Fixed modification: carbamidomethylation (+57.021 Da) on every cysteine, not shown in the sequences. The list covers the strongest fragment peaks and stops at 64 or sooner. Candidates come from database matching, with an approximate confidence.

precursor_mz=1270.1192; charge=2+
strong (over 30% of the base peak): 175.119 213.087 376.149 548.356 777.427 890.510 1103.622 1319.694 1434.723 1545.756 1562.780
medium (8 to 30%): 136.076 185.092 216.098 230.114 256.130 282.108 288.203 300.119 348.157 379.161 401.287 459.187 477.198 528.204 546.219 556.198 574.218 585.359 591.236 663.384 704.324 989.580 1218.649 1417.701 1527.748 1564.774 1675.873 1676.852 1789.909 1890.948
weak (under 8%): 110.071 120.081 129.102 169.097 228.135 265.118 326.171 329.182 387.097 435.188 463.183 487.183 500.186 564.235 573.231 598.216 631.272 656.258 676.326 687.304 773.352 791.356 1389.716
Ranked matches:
1. VSSPDYTNIQN[Deamidated]TDNVLNDFLLR, probability 99%
Mods: deamidation on N11; Chemical formula: C110H171N29O40; Monoisotopic mass: 2538.2238 Da; Mass error: +0.0 ppm; Share of listed intensity explained: 79%; Bonds covered: 16 of 21; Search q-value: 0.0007; Neutral mass: 2538.224 Da; Residues the ladder does not order: V1-Y6
What each peak is: 1434.723 -> y12+ | 1319.694 -> y11+ | 1545.756 -> y13-NH3+ | 548.356 -> y4+ | 1103.622 -> y9+ | 213.087 -> int PD | 175.119 -> y1+ | 1562.780 -> y13+ | 890.510 -> y7+ | 376.149 -> int PDY | 777.427 -> y6+ | 300.119 -> int SPD | 1218.649 -> y10+ | 1789.909 -> y15+ | 704.324 -> int PDYTNI | 1890.948 -> y16+ | 288.203 -> y2+ | 663.384 -> y5+ | 1417.701 -> y12-NH3+ | 136.076 -> imm(Y) | 989.580 -> y8+ | 401.287 -> y3+ | 256.130 -> b3-H2O+ | 185.092 -> int SP | 477.198 -> int PDYT | 216.098 -> int TN | 282.108 -> int SPD-H2O | 1675.873 -> y14+ | 379.161 -> int YTN | 169.097 -> b2-H2O+ | 120.081 -> imm(F) | 329.182 -> int TNI | 265.118 -> int YT | 463.183 -> int SPDY | 631.272 -> b6-H2O+ | 228.135 -> int NI

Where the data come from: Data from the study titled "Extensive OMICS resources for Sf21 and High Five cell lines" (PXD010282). Organisms in this study: Spodoptera frugiperda and Trichoplusia ni. Conditions of this sample: strain: Sf21; material: cells; extract: tryptic peptides, high pH reversed-phase prefractionated; method: MaxQuant Andromeda peak list, HCD FTMS. Protease: trypsin. Where isotope peaks gave a fragment's charge, it was converted to its singly charged m/z.